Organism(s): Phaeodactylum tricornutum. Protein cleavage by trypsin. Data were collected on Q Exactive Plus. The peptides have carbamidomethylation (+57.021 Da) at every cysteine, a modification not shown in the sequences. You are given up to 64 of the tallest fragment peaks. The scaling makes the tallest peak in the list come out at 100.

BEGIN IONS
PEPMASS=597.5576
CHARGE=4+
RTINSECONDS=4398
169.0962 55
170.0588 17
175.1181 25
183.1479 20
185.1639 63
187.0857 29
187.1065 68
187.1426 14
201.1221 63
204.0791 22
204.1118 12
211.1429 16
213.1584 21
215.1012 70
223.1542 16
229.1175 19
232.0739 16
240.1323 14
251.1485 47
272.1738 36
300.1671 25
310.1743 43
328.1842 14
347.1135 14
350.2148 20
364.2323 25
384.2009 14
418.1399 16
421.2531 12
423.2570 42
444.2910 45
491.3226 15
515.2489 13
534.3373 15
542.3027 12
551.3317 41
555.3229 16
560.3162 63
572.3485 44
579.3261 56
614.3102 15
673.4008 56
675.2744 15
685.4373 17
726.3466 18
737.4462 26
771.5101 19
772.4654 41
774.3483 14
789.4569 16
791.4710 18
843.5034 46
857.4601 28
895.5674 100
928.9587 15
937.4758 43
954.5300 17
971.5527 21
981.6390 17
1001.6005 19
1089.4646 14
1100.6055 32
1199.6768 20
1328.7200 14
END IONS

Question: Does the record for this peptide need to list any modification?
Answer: Negative.

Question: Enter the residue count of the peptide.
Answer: 20 residues in total.

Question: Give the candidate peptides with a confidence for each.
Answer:
#1 VDLWCAGEKEVEQAVIHLYK: 99%

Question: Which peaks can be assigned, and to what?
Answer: b_2 = 215.1012; a_2 = 187.1065; y_4 = 560.3162; y_5 = 673.4008; y_7 = 843.5034; y_16^2+ = 937.4758; y_2 = 310.1743; y_3 = 423.2570; y_6 = 772.4654; y_9 = 1100.6055; y_15^2+ = 857.4601; internal-IHL = 364.2323; y_8 = 971.5527; internal-VIH = 350.2148; y_10 = 1199.6768; y_8-17 = 954.5300; internal-CAGE = 418.1399; y_16-17^2+ = 928.9587; y_11 = 1328.7200; b_3 = 328.1842; y_4-18 = 542.3027; internal-AVIH = 421.2531

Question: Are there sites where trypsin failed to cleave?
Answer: 1 (after K9).